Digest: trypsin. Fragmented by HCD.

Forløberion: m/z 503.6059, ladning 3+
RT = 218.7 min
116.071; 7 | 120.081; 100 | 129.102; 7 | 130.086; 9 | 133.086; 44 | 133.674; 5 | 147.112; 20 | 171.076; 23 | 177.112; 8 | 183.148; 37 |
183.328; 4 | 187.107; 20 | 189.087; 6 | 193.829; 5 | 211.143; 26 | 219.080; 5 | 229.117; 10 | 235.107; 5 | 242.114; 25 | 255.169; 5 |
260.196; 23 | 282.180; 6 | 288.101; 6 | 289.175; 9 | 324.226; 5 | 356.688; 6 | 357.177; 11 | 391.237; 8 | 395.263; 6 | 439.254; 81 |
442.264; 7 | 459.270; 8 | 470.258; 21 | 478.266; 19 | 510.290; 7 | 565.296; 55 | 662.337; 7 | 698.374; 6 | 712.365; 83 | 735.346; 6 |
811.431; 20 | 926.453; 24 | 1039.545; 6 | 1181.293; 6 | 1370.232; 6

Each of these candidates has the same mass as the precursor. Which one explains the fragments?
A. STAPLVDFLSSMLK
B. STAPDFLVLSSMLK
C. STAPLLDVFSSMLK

Chosen: C (STAPLLDVFSSMLK).

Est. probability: 99%
Ions assigned:
- 120.08: immonium F
- 129.10: y1-H2O
- 130.09: y1-NH3
- 147.11: y1
- 171.08: b2-H2O
- 183.15: int(PL-CO)
- 189.09: b2
- 211.14: int(PL)
- 219.08: int(SM)
- 229.12: int(LD)
- 235.11: int(FS)
- 242.11: b3-H2O
- 260.20: y2
- 282.18: int(APL)
- 324.23: int(PLL)
- 356.69: y6²⁺
- 357.18: b4
- 391.24: y3
- 395.26: int(APLL)
- 439.25: int(PLLD)
- 442.26: a5
- 470.26: b5
- 478.27: y4
- 565.30: y5
- 698.37: b7
- 712.37: y6
- 811.43: y7
- 926.45: y8
- 1039.55: y9